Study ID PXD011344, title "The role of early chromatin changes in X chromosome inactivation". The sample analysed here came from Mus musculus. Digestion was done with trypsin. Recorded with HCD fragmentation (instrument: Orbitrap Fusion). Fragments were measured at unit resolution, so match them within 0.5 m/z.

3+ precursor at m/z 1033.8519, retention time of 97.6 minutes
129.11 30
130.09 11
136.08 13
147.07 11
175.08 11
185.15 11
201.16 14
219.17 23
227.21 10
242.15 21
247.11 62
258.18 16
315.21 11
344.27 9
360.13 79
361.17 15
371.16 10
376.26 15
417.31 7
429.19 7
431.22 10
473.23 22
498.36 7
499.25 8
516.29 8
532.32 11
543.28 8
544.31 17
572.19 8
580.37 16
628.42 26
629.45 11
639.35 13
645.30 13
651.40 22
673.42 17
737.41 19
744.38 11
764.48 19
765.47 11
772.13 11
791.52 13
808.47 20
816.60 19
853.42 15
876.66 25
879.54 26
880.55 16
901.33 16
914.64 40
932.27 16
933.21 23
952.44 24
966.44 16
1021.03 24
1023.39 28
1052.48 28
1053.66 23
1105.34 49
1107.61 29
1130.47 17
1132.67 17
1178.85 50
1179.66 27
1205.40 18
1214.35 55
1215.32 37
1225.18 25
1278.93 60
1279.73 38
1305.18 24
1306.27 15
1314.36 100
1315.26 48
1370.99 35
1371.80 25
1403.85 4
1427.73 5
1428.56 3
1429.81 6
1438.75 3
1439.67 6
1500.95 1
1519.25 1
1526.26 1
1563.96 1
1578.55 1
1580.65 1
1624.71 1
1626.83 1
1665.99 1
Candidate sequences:
- DMLLAEAFSLKQQMEEKDLDIAGFTQK - 0.99
Mods: none; Elemental formula: C136H219N33O45S2; Calculated monoisotopic mass: 3098.5304 Da; Precursor mass error: +1.1 ppm; Share of listed intensity explained: 51%; Backbone bonds with an ion: 16 of 26; Species: Mus musculus; Residues whose order the peaks leave open: D1-M2, S9-Q13, M14-E16, D18-L19, G23-F24, T25-Q26
Fragment assignments:
129.11,y1-H2O
147.07,y1
219.17,a2
247.11,b2
258.18,y2-NH3
360.13,b3
361.17,b3 isotope
376.26,y3
473.23,b4
516.29,a5
544.31,b5
580.37,y5
651.40,y6
673.42,b6
737.41,y19^3+
744.38,b7
764.48,y7
765.47,y7 isotope
879.54,y8
880.55,y8 isotope
933.21,b16^2+
1105.34,y19^2+
1107.61,y10
1178.85,y20^2+
1214.35,y21^2+
1225.18,b21^2+
1278.93,y22^2+
1314.36,y23^2+
1370.99,y24^2+
1427.73,y25^2+
1624.71,y14